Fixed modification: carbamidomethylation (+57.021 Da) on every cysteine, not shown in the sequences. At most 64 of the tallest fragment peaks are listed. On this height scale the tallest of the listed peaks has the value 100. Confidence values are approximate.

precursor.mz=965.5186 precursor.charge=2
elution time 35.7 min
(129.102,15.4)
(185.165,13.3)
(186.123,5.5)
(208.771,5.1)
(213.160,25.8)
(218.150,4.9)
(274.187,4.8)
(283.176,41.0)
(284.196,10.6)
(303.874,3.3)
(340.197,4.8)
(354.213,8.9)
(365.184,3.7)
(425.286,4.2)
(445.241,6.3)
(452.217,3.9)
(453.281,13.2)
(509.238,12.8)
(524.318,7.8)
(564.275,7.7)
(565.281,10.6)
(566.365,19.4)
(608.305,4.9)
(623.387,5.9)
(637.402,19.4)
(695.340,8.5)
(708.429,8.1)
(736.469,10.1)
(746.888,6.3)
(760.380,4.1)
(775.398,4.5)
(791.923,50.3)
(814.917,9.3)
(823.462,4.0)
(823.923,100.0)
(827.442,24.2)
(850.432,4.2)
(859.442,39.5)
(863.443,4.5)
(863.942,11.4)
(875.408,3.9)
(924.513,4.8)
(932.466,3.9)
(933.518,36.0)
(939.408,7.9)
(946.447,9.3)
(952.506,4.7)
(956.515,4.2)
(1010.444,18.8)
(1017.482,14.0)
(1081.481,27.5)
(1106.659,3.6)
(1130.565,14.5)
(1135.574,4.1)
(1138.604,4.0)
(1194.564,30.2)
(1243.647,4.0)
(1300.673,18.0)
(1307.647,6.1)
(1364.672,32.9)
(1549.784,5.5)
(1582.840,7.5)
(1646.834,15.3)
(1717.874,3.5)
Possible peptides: {"IVAPGKGILAADESVGSM(+15.99)AK": 0.99}
Elemental formula: C83H144N22O28S; Calculated monoisotopic mass: 1929.0241 Da; Share of listed intensity explained: 87%; Residues the ladder does not order: I1-V2, A19-K20
Fragment matches:
y2	218.150
y3	365.184
y4	452.217
y5	509.238
y6	608.305
y7	695.340
y9	939.408
y10	1010.444
y11	1081.481
y12	1194.564
y13	1307.647
y14	1364.672
y15++	746.888
y16	1549.784
y16++	775.398
y17	1646.834
y17++	823.923
y18	1717.874
y18++	859.442
b2	213.160
b3	284.196
b6	566.365
b7	623.387
b8	736.469
b12	1106.659
y1-H2O	129.102
y5-CH4SO	445.241
y8-CH4SO	760.380
y9-CH4SO	875.408
y10-CH4SO	946.447
y11-CH4SO	1017.482
y12-CH4SO	1130.565
y13-CH4SO	1243.647
y14-CH4SO	1300.673
y17-CH4SO	1582.840
y17-CH4SO++	791.923
y17-H2O++	814.917
y18-CH4SO++	827.442
y18-H2O++	850.432
a2	185.165
parent-CH4SO++	933.518
parent-H2O++	956.515
int. GK	186.123
int. PGK	283.176
int. PGKG	340.197
int. APGK	354.213
int. PGKGI	453.281

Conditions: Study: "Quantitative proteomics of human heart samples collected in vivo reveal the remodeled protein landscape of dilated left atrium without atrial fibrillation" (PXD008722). Derived from Homo sapiens. Experimental condition: material: right atrium biopsy; clinical group: mitral valve regurgitation; fraction: 1. Digestion enzyme: trypsin. Run on Q Exactive, fragmented with HCD.